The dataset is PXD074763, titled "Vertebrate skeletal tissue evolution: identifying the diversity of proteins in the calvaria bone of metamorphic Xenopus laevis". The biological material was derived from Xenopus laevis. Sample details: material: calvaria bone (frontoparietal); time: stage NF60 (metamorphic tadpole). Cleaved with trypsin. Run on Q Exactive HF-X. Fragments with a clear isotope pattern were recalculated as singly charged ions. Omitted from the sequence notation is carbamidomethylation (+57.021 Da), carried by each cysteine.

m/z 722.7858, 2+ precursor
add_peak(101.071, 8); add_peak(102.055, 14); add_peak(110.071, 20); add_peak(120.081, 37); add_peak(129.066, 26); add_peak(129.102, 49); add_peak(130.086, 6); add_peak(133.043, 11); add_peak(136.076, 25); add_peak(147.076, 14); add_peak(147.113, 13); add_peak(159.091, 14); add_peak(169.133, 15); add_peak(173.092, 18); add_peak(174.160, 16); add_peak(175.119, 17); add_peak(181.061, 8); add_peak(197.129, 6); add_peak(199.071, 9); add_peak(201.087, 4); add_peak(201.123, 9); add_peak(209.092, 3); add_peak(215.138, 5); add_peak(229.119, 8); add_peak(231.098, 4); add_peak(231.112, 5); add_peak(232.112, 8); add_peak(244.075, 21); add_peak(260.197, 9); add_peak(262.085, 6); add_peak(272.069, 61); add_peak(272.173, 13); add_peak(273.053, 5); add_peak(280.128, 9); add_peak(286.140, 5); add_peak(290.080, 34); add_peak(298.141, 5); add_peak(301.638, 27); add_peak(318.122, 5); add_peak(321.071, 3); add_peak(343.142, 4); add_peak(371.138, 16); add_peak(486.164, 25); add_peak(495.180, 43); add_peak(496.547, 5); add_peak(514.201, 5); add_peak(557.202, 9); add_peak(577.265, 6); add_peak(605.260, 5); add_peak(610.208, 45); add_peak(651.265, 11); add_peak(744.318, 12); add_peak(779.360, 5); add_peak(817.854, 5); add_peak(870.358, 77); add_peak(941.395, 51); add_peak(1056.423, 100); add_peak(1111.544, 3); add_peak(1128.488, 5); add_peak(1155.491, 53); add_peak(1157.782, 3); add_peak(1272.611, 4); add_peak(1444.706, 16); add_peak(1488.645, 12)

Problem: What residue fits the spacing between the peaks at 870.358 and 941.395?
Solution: It works out to 71.037, which fits alanine (A) (residue mass 71.037).

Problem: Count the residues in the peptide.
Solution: Residue count: 11.

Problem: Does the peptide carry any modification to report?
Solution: No.

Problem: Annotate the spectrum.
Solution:
102.055 a1
120.081 immonium F
133.043 immonium C(cam)
175.119 y1
201.123 internal-LD-CO
229.119 internal-LD
262.085 a2
272.069 b2-H2O
286.140 internal-VDA
290.080 b2
318.122 y2-NH3
321.071 internal-CC
371.138 b3-H2O
486.164 b4-H2O
495.180 y3
557.202 b5-H2O
610.208 y4
870.358 y6
941.395 y7
1056.423 y8
1155.491 y9

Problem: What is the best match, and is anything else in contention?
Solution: ECVDAFLDCCR
Posterior probability: 99%

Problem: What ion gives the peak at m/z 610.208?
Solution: The identity of the m/z 610.208 peak is y4: the last 4 residues (DCCR), charge 1+.

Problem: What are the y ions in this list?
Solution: y1, y3, y4, y6, y7, y8 and y9.

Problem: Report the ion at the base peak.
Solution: At m/z 1056.423: y8, corresponding to the last 8 residues (DAFLDCCR), charge 1+.